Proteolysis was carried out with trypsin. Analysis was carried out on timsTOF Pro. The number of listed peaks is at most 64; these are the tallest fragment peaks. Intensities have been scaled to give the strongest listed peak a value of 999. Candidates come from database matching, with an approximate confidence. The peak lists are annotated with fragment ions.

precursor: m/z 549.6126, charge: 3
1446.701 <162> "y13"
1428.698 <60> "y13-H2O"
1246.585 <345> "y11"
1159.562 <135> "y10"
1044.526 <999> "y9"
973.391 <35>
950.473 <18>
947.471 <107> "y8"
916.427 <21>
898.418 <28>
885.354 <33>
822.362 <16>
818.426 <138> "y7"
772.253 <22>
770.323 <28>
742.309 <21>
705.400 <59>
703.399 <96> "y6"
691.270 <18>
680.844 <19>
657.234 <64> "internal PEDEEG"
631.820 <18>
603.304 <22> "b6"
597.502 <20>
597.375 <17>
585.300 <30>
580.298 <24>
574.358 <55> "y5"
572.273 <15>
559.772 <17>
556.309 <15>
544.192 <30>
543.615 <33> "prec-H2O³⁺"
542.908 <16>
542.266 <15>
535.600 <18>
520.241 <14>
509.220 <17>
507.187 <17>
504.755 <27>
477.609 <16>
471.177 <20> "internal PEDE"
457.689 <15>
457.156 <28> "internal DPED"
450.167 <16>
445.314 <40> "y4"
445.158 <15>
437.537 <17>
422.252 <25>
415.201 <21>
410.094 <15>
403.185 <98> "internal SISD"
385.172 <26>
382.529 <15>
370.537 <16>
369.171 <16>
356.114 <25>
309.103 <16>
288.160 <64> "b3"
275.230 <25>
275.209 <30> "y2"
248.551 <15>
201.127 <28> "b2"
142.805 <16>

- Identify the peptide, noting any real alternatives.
  SISISDPEDEEGIKK
Confidence: secure

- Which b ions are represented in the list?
  b2, b3 and b6.